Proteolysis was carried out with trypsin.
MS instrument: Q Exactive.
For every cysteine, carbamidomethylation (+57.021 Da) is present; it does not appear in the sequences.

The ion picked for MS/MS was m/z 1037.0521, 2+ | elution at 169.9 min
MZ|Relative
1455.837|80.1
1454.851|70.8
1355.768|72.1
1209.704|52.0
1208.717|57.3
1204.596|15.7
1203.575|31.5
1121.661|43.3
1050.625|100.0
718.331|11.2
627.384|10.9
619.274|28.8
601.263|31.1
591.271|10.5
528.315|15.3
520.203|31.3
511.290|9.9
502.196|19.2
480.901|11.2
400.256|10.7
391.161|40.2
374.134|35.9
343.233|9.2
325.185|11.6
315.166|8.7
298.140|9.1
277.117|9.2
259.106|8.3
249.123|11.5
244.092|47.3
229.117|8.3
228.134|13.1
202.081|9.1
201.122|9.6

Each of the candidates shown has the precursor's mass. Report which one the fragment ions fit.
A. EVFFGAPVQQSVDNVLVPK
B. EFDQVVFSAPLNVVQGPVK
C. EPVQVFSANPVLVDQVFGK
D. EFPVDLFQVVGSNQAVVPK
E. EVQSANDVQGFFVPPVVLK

Candidate B, EFDQVVFSAPLNVVQGPVK. Looking at matched b and y ions, we get 2 for A, 13 for B, 0 for C, 2 for D and 1 for E.

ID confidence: confident
Ions assigned:
343.233: y3+
400.256: y4+
528.315: y5+
627.384: y6+
1050.625: y10+
1121.661: y11+
1208.717: y12+
1355.768: y13+
1454.851: y14+
277.117: b2+
520.203: b4+
619.274: b5+
718.331: b6+
511.290: y5-NH3+
259.106: b2-H2O+
374.134: b3-H2O+
502.196: b4-H2O+
601.263: b5-H2O+
249.123: a2+
228.134: int. QV
244.092: int. DQ
325.185: int. PLN
391.161: int. FDQ